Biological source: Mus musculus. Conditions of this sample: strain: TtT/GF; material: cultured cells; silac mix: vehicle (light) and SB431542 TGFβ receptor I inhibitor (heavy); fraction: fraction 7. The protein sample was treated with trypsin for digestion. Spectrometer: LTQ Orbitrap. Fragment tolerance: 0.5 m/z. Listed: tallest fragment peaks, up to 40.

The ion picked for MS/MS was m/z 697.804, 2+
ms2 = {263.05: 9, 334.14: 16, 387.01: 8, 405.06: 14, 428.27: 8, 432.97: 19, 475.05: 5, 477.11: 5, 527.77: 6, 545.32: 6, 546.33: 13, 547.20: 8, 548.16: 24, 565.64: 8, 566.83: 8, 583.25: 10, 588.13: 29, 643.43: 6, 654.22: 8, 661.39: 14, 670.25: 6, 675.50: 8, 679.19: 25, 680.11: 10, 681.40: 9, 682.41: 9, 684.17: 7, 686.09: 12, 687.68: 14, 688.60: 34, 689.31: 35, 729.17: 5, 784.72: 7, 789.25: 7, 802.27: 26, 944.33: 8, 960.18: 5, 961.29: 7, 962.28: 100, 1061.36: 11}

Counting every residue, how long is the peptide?
Residues: 11.

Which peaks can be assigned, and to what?
- 263.05: b2
- 334.14: b3
- 405.06: a4
- 428.27: y3
- 588.13: y4
- 688.60: p-H2O(2+)
- 789.25: b7-H2O
- 802.27: y6
- 944.33: y7-H2O
- 962.28: y7
- 1061.36: y8

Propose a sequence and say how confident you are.
FDAVC[Carbamidomethyl]LTC[Carbamidomethyl]C[Carbamidomethyl]SR[Label:13C(6)]
Probability: 99%